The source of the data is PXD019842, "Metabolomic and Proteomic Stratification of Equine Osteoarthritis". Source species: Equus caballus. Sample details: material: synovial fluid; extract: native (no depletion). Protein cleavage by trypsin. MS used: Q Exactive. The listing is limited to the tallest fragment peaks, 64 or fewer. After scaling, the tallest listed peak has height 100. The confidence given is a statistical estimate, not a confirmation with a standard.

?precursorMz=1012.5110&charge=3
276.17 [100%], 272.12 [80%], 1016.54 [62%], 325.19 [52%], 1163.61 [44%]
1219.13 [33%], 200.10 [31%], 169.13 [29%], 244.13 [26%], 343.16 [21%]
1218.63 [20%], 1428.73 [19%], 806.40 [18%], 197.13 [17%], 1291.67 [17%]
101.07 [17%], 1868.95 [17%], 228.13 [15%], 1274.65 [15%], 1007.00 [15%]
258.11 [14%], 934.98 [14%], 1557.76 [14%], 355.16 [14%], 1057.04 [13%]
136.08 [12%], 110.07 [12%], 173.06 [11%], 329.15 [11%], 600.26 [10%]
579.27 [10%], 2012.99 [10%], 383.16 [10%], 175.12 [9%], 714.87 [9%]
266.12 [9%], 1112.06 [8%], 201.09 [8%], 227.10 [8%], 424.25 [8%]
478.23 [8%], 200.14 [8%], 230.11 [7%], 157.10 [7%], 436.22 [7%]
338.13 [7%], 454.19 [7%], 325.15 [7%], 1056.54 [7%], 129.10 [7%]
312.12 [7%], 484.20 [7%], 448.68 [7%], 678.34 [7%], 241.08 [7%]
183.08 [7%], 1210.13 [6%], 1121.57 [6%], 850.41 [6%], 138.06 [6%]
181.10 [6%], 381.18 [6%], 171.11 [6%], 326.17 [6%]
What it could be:
1) DGVAQEPVQVGSPTIEHQFPLGAVTSDTR, 99%
Calculated monoisotopic mass: 3034.4996 Da
Bond coverage: 18 of 28
From protein: Alpha-1-B glycoprotein (A1BG, F6VJR6)
Position in protein: 63-91
Neutral mass: 3034.511 Da
Order taken from the database: D1-G2, Q5-E6, P7-Q9, G11-S12, P13-I15, P20-L21, G22-A23, S26-D27
Peak identities:
276.17,y2+
272.12,b3+
1016.54,y10+
325.19,internal-PVQ
1163.61,y11+
1219.13,y23++ 13C
200.10,internal-AQ
169.13,internal-PV-CO
244.13,a3+
343.16,b4+
1218.63,y23++
1428.73,y13+
806.40,y8+
197.13,internal-PV
1291.67,y12+
101.07,immonium Q
1868.95,y17+
228.13,internal-VQ
1274.65,y12-NH3+
1007.00,y19++
258.11,internal-QE
934.98,y17++
1557.76,y14+
355.16,internal-QEP
1057.04,y20++ 13C
110.07,immonium H
173.06,b2+
329.15,internal-AQE
600.26,b6+
579.27,y5+
2012.99,y19+
175.12,y1+
714.87,y13++
266.12,internal-HQ
1112.06,y21-NH3++
227.10,internal-EP
424.25,internal-PVQV
478.23,y4+
200.14,internal-VQ-CO
230.11,internal-QE-CO
157.10,internal-GV
454.19,b5-NH3+
325.15,b4-H2O+
1056.54,y20++
129.10,internal-GV-CO
678.34,y6+
1210.13,y23-NH3++
171.11,internal-VA
326.17,internal-EPV